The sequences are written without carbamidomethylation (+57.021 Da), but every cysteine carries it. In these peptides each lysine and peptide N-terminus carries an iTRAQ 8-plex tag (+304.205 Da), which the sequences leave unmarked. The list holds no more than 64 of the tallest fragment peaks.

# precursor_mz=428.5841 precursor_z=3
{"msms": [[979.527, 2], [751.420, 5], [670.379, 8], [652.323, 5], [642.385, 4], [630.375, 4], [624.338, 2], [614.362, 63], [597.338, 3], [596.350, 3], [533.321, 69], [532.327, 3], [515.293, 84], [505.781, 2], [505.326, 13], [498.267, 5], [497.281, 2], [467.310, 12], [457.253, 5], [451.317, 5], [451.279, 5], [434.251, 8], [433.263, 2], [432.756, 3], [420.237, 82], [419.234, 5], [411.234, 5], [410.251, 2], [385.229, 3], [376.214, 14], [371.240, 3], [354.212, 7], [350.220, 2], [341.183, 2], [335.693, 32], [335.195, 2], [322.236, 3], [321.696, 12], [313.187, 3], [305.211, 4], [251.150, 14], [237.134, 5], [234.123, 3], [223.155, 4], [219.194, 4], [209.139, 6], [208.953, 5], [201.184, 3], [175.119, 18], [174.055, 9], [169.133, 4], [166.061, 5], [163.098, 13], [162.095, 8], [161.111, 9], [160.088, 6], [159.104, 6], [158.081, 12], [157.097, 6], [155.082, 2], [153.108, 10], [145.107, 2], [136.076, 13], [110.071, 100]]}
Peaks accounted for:
175.119 → y1 +R
371.240 → y3 +PV
515.293 → y5 +SG
614.362 → y6 +V
751.420 → y7 +H
376.214 → y7^2+
432.756 → y8^2+ +L
420.237 → b1 +N(+0.98)
533.321 → b2 +L
670.379 → b3 +H
335.693 → b3^2+
385.229 → b4^2+ +V
457.253 → b6^2+ +SG
505.781 → b7^2+ +P
354.212 → y3-17
410.251 → y4-18
411.234 → y4-17
497.281 → y5-18
498.267 → y5-17
596.350 → y6-18
597.338 → y6-17
505.326 → a2
642.385 → a3
155.082 → GP internal
209.139 → HV-28 internal
223.155 → LH-28 internal
237.134 → HV internal
251.150 → LH internal
341.183 → VSGP internal
350.220 → LHV internal
110.071 → imm H
305.211 → intact tag
Candidates:
* N(+0.98)LHVSGPVR	99%
Modifications: deamidation on N1
Chemical formula: C49[13C]7H94N17[15N]O16
Calculated monoisotopic mass: 1282.7300 Da
Precursor mass error: +0.3 ppm
Matched intensity: 75%
Bond coverage: 7 of 8
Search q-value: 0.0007
From protein: Small ribosomal subunit protein uS10 domain-containing protein (PTTT1_LOCUS33164, A0A8J9X5R5)
Protein positions: 49-57
Organism: Phaeodactylum tricornutum

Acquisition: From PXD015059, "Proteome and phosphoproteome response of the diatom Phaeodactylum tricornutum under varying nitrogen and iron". Sample organism: Phaeodactylum tricornutum. Sample details: material: cells. Enzyme: trypsin. Mass spectrometer: LTQ Orbitrap Velos.